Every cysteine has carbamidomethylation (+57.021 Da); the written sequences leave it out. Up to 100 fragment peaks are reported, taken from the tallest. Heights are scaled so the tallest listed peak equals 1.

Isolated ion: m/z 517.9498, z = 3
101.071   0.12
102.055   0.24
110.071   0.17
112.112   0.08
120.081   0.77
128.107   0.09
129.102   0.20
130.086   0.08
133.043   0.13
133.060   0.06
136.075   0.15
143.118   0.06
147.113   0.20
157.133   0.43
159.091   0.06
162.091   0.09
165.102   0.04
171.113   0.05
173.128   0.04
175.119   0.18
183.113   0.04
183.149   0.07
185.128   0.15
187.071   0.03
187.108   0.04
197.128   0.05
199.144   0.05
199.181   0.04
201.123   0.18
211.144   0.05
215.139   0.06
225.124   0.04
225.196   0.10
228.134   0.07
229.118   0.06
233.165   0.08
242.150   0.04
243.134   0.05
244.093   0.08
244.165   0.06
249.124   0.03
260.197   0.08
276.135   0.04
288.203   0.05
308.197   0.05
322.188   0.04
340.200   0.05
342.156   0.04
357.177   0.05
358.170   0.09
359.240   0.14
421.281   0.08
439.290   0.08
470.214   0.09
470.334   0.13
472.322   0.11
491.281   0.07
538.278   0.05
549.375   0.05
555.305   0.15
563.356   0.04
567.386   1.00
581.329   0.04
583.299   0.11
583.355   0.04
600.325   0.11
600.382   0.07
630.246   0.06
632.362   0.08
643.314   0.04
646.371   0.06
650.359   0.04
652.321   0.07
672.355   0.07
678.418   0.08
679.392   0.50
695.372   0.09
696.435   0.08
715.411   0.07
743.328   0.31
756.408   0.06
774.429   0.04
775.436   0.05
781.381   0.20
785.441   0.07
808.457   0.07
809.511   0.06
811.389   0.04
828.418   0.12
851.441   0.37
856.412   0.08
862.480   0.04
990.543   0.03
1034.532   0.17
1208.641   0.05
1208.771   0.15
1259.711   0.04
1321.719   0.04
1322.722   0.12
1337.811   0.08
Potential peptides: {"GFHQLCLEPPLLK": "99%"}
Elemental formula: C72H114N18O18S
Bonds covered: 9 of 12
Residues the ladder does not order: G1-H3, P10-L11
Interpreted peaks: 101.071: imm(Q), 102.055: imm(E), 110.071: imm(H), 120.081: imm(F), 129.102: y1-H2O, 130.086: y1-NH3, 133.043: imm(C(cam)), 147.113: y1, 260.197: y2, 308.197: int PPL, 342.156: b3, 421.281: int PPLL, 470.214: b4, 470.334: y4, 555.305: a5, 567.386: y5, 583.299: b5, 678.418: y6-H2O, 696.435: y6, 743.328: b6, 809.511: y7, 828.418: a7, 856.412: b7

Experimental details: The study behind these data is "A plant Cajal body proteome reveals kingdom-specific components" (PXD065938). This sample is of Nicotiana benthamiana origin. Conditions of this sample: material: leaf nuclear fractions and isolated Cajal bodies; extract: fluorescence-activated sorted nuclei and particles, crosslink reversed; method: label-free, Orbitrap Exploris 480, top20 HCD; pooled peak list. The protease used was trypsin. Multiply charged fragments may be listed at their singly charged m/z, since the data were charge-deconvoluted.